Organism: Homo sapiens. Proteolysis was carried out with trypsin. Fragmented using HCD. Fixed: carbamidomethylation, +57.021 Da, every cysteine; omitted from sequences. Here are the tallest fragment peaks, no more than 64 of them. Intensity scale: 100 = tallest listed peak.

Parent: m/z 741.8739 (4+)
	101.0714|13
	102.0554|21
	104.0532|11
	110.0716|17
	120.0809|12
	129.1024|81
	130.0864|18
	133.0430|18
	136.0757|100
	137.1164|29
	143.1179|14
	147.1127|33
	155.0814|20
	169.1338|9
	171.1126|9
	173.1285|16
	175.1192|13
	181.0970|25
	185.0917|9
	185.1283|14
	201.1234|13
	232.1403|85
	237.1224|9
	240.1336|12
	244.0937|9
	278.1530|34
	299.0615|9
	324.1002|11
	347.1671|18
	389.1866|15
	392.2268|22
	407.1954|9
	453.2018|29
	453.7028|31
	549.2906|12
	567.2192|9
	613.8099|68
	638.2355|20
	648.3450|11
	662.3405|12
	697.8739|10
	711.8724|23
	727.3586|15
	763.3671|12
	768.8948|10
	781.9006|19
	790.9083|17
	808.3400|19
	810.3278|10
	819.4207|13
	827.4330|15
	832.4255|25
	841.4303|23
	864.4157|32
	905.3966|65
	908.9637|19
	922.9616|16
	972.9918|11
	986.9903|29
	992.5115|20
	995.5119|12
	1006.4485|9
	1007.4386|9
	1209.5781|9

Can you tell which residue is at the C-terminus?
It is lysine (K).

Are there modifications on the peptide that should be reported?
None to report.

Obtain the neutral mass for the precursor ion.
Subtract 1.00728 from the m/z and multiply the result by 4: 2963.466 Da.

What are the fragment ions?
147.1127 (y1) | 278.1530 (y2) | 407.1954 (y3) | 648.3450 (y6) | 763.3671 (y7) | 864.4157 (y8) | 992.5115 (y9) | 392.2268 (b6²⁺) | 549.2906 (b9²⁺) | 613.8099 (b10²⁺) | 662.3405 (b11²⁺) | 711.8724 (b12²⁺) | 790.9083 (b14²⁺) | 841.4303 (b15²⁺) | 922.9616 (b16²⁺) | 986.9903 (b17²⁺) | 129.1024 (y1-H2O) | 130.0864 (y1-NH3) | 389.1866 (y3-H2O) | 1209.5781 (b10-NH3) | 781.9006 (b14-H2O²⁺) | 832.4255 (b15-H2O²⁺) | 143.1179 (int AV-CO) | 171.1126 (int AV) | 244.0937 (int EN) | 101.0714 (immonium Q) | 102.0554 (immonium E) | 104.0532 (immonium M) | 136.0757 (immonium Y)

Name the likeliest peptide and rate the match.
LRLREDENAEPVGTTYQKTDAAVEMK
Confidence: 99%
Next best: -

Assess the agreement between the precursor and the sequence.
The deviation from the calculated m/z of 741.8737 is +0.2 ppm.

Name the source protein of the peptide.
Drebrin (DBN1, Q16643), residues 148 to 173.

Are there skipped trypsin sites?
Yes, 3: after R2, R4 and K18.

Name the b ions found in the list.
b6, b9, b10, b11, b12, b14, b15, b16 and b17.